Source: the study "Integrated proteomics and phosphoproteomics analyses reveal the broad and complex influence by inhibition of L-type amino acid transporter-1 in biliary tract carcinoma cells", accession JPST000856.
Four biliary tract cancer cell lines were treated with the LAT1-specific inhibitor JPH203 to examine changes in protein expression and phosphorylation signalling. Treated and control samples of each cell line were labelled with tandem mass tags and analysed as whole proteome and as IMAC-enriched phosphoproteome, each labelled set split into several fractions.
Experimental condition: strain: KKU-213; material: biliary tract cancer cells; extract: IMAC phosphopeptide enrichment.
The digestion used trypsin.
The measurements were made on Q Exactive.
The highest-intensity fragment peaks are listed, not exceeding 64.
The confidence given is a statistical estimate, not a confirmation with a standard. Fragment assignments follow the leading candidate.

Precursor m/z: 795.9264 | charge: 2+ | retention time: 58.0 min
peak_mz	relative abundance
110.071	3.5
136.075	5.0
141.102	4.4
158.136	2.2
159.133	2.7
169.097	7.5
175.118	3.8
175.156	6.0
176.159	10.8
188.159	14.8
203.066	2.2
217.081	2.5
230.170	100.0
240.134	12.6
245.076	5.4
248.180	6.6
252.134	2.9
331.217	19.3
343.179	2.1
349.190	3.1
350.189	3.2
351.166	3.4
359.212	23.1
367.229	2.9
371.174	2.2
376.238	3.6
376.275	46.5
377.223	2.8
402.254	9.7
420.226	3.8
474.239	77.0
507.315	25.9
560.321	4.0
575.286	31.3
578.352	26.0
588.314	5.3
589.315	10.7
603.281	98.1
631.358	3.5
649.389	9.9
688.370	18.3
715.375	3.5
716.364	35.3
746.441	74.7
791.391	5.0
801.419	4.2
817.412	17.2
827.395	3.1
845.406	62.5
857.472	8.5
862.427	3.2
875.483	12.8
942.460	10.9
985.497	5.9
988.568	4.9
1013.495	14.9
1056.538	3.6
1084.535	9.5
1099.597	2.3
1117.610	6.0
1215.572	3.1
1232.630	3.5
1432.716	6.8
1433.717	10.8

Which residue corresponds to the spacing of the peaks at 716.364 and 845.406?
The residue mass of glutamate (E) is 129.043, which matches the gap of 129.042.

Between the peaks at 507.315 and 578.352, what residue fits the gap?
Subtraction gives 71.037, which matches the residue mass of alanine (A) (71.037).

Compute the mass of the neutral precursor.
1589.838 Da, the result of (m/z minus 1.00728) times 2.

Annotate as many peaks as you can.
y1 +K(tmt)	376.28
y2 +M	507.32
y3 +A	578.35
y4 +A	649.39
y5 +P	746.44
y6 +E	875.48
y7 +I	988.57
y8 +E	1117.61
y9 +D	1232.63
b1 +(tmt)-E	359.21
b2 +D	474.24
b3 +E	603.28
b4 +I	716.36
b5 +E	845.41
b6 +P	942.46
b7 +A	1013.50
b8 +A	1084.54
b9 +M	1215.57
y6-H2O	857.47
y8-H2O	1099.60
b5-H2O	827.40
a1	331.22
a3	575.29
a4	688.37
a5	817.41
a7	985.50
a8	1056.54
internal PA-CO	141.10
internal PA	169.10
internal DE-CO	217.08
internal PAA	240.13
internal DE	245.08
internal PAAM	371.17
whole tag	230.17

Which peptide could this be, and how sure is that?
(tmt)-EDEIEPAAMK(tmt), probability 99%